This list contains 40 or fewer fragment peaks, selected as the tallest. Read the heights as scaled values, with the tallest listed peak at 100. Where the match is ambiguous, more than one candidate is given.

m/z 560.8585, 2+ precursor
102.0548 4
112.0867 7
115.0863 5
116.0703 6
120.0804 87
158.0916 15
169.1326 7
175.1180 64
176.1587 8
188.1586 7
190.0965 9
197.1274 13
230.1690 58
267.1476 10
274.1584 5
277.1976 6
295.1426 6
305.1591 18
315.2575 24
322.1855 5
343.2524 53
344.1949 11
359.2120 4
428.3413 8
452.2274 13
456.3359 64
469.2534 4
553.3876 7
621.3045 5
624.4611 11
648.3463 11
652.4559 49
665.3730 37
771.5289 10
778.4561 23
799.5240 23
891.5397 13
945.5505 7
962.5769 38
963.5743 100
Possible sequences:
1. [+229.1629]-LLPVFFR (99%)
Monoisotopic mass: 1119.7007 Da
Matched intensity: 75%
Backbone bonds with an ion: 6 of 6
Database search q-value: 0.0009
Taxon: Nematostella vectensis
Residues the ladder does not order: none
Identified fragments: 112.0867 R-NH3 immonium, 120.0804 F immonium, 158.0916 y1-NH3, 169.1326 internal PV-CO, 175.1180 y1, 197.1274 internal PV, 230.1690 cleaved tag, 267.1476 internal FF-CO, 295.1426 internal FF, 305.1591 y2-NH3, 315.2575 a1, 322.1855 y2, 343.2524 b1, 344.1949 internal PVF, 428.3413 a2, 452.2274 y3-NH3, 456.3359 b2, 469.2534 y3, 553.3876 b3, 624.4611 a4, 648.3463 y5-NH3, 652.4559 b4, 665.3730 y5, 771.5289 a5, 778.4561 y6, 799.5240 b5

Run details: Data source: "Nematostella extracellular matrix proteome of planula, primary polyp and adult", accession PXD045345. The sample was prepared from Nematostella vectensis. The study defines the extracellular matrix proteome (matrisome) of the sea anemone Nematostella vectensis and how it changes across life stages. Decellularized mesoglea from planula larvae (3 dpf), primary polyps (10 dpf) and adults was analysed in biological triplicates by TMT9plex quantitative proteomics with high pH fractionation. Recorded for this sample: material: decellularized mesoglea (extracellular matrix). Protein cleavage by trypsin. For these measurements the instrument was Q Exactive.